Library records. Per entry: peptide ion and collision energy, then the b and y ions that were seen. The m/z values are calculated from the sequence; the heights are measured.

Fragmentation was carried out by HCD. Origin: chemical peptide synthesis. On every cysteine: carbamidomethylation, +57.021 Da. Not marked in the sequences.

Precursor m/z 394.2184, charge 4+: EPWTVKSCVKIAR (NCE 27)
175.119, 2 y1
244.171, 2 y4²⁺
246.156, 5 y2
321.192, 3 y8³⁺
354.215, 13 y9³⁺
359.240, 11 y3
373.721, 3 y6²⁺
387.897, 100 y10³⁺
417.237, 26 y7²⁺
449.924, 28 y11³⁺
481.284, 75 y8²⁺
482.275, 18 y12³⁺
487.335, 8 y4
530.818, 17 y9²⁺
581.342, 19 y10²⁺
586.404, 3 y5
674.382, 5 y11²⁺
746.434, 2 y6
833.466, 9 y7

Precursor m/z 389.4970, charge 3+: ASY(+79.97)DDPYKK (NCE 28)
147.113, 39 y1
159.076, 13 b2
268.166, 100 y4²⁺
275.208, 46 y2
325.679, 4 y5²⁺
402.106, 5 b3
438.271, 59 y3
504.707, 20 y7²⁺
517.133, 22 b4
535.324, 94 y4
548.223, 46 y8²⁺
632.160, 24 b5
650.351, 14 y5
765.378, 26 y6

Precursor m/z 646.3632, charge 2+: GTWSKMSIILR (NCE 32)
159.076, 7 b2
175.119, 32 y1
288.203, 8 y2
345.156, 4 b3
401.287, 10 y3
430.773, 12 y7²⁺
432.188, 8 b4
474.289, 8 y8²⁺
514.371, 7 y4
560.283, 3 b5
567.329, 38 y9²⁺
601.403, 49 y5
617.852, 16 y10²⁺
691.323, 7 b6
732.444, 100 y6
778.355, 2 b7
860.539, 45 y7
891.439, 6 b8
947.571, 76 y8
1004.523, 6 b9
1117.607, 5 b10
1133.650, 14 y9

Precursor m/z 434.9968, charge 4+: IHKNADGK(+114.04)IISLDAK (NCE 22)
147.113, 4 y1
218.150, 29 y2
251.150, 6 b2
267.150, 3 y5²⁺
323.692, 5 y6²⁺
326.842, 2 b8³⁺
333.177, 13 y3
340.180, 6 b6²⁺
364.537, 17 b9³⁺
402.231, 31 b10³⁺
431.242, 9 b11³⁺
446.261, 17 y4
489.759, 10 b8²⁺
496.279, 3 y13³⁺
507.279, 11 b13³⁺
533.293, 100 y5
541.965, 29 y14³⁺
546.301, 33 b9²⁺
602.844, 8 b10²⁺
646.377, 28 y6
679.352, 2 b6
759.461, 3 y7

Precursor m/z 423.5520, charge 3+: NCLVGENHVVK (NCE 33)
147.113, 49 y1
173.128, 5 y3²⁺
241.658, 3 y4²⁺
246.181, 22 y2
275.081, 40 b2
298.679, 11 y5²⁺
345.250, 13 y3
363.201, 5 y6²⁺
388.165, 12 b3
391.711, 91 y7²⁺
441.246, 61 y8²⁺
482.309, 14 y4
497.788, 2 y9²⁺
596.352, 21 y5
725.394, 11 y6
782.416, 100 y7
881.484, 16 y8

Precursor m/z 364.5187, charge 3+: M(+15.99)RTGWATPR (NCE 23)
136.589, 3 y2²⁺
175.119, 9 y1
187.113, 7 y3²⁺
222.632, 5 y4²⁺
272.172, 61 y2
304.144, 3 b2
324.650, 24 b5²⁺
360.168, 10 b6²⁺
373.219, 68 y3
405.191, 3 b3
410.692, 5 b7²⁺
444.257, 100 y4
462.213, 37 b4
472.757, 4 y8²⁺
630.336, 3 y5
648.292, 36 b5
719.329, 19 b6

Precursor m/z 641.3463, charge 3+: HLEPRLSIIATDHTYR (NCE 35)
175.119, 41 y1
251.150, 45 b2
288.648, 6 y4²⁺
317.177, 5 b5²⁺
338.182, 6 y2
346.162, 2 y5²⁺
380.193, 10 b3
396.685, 7 y6²⁺
417.235, 14 b7²⁺
432.204, 6 y7²⁺
439.230, 10 y3
473.777, 16 b8²⁺
488.746, 4 y8²⁺
530.319, 13 b9²⁺
565.838, 8 b10²⁺
576.289, 80 y4
633.347, 4 b5
673.875, 10 b12²⁺
691.316, 11 y5
742.404, 5 b13²⁺
771.923, 100 y13²⁺
792.363, 18 y6
833.463, 8 b7
836.444, 40 y14²⁺
863.401, 32 y7
892.986, 68 y15²⁺
946.547, 13 b8
976.485, 15 y8
1059.631, 6 b9
1089.569, 3 y9
1176.601, 6 y10
1289.685, 5 y11
1346.743, 5 b12

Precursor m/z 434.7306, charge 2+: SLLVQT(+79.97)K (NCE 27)
147.113, 5 y1
201.123, 54 b2
314.207, 11 b3
328.127, 4 y2
334.673, 5 y5²⁺
413.276, 1 b4
456.185, 11 y3
555.254, 43 y4
668.338, 100 y5
781.422, 1 y6

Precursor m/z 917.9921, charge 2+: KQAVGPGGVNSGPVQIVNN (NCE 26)
133.061, 7 y1
247.104, 64 y2
257.161, 5 b2
328.198, 15 b3
346.172, 40 y3
427.266, 62 b4
459.256, 16 y4
484.288, 18 b5
526.778, 2 b12²⁺
575.304, 6 b13²⁺
581.341, 2 b6
587.315, 16 y5
624.838, 23 b14²⁺
638.362, 4 b7
688.868, 100 b15²⁺
695.383, 6 b8
745.410, 91 b16²⁺
783.436, 8 y7
794.452, 32 b9
794.944, 43 b17²⁺
840.457, 9 y8
851.965, 17 b18²⁺
908.495, 18 b10
927.489, 4 y9
995.527, 17 b11
1041.532, 7 y10
1052.548, 22 b12
1248.670, 36 b14
1351.696, 5 y14
1376.728, 19 b15
1408.718, 9 y15
1489.812, 14 b16
1588.881, 6 b17

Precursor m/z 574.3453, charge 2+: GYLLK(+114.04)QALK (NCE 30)
147.113, 58 y1
221.092, 57 b2
260.197, 25 y2
331.234, 15 y3
334.176, 60 b3
407.761, 15 y6²⁺
447.260, 8 b4
459.293, 31 y4
464.303, 55 y7²⁺
501.293, 3 b8²⁺
545.835, 17 y8²⁺
689.398, 8 b5
701.430, 94 y5
814.515, 100 y6
817.457, 5 b6
888.494, 11 b7
927.599, 51 y7
1001.578, 15 b8

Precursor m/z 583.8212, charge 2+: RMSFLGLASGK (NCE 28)
147.113, 44 y1
204.134, 76 y2
288.149, 3 b2
291.166, 100 y3
346.681, 6 b6²⁺
362.203, 54 y4
375.181, 4 b3
403.223, 19 b7²⁺
438.742, 11 b8²⁺
475.287, 8 y5
482.258, 3 b9²⁺
510.768, 2 b10²⁺
522.249, 9 b4
532.309, 23 y6
635.333, 24 b5
645.393, 6 y7
692.355, 38 b6
792.461, 2 y8
805.439, 56 b7
876.476, 71 b8
879.493, 4 y9
963.508, 48 b9
1010.534, 8 y10
1020.530, 38 b10

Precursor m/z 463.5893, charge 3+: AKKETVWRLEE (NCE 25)
148.060, 52 y1
200.139, 10 b2
229.142, 1 b4²⁺
277.103, 3 y2
279.666, 6 b5²⁺
328.234, 3 b3
329.200, 49 b6²⁺
366.687, 17 y5²⁺
390.187, 3 y3
416.222, 6 y6²⁺
422.240, 7 b7²⁺
457.277, 9 b4
500.290, 17 b8²⁺
546.288, 23 y4
556.832, 14 b9²⁺
558.325, 11 b5
595.314, 24 y9²⁺
621.354, 70 b10²⁺
657.393, 9 b6
659.362, 13 y10²⁺
732.367, 100 y5
831.436, 6 y6
932.484, 2 y7

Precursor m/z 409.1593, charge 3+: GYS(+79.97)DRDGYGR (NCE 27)
175.119, 37 y1
221.092, 21 b2
232.140, 32 y2
362.180, 83 y6²⁺
395.204, 21 y3
419.694, 100 y7²⁺
452.225, 48 y4
503.193, 66 y8²⁺
567.252, 22 y5

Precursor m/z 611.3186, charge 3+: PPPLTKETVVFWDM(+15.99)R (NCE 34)
175.119, 28 y1
195.113, 30 b2
317.700, 2 b6²⁺
322.154, 78 y2
382.221, 7 b7²⁺
385.668, 9 y5²⁺
405.250, 14 b4
432.745, 9 b8²⁺
435.202, 2 y6²⁺
437.181, 25 y3
482.279, 7 b9²⁺
506.297, 14 b5
531.813, 2 b10²⁺
535.260, 3 y8²⁺
623.261, 68 y4
634.392, 9 b6
663.829, 1 y10²⁺
714.353, 3 y11²⁺
755.901, 2 b13²⁺
763.435, 9 b7
770.329, 100 y5
770.895, 2 y12²⁺
819.421, 17 y13²⁺
864.483, 8 b8
867.948, 15 y14²⁺
869.397, 51 y6
963.551, 9 b9
968.466, 11 y7
1062.619, 5 b10
1069.514, 10 y8
1198.556, 8 y9
1326.651, 2 y10
1427.699, 3 y11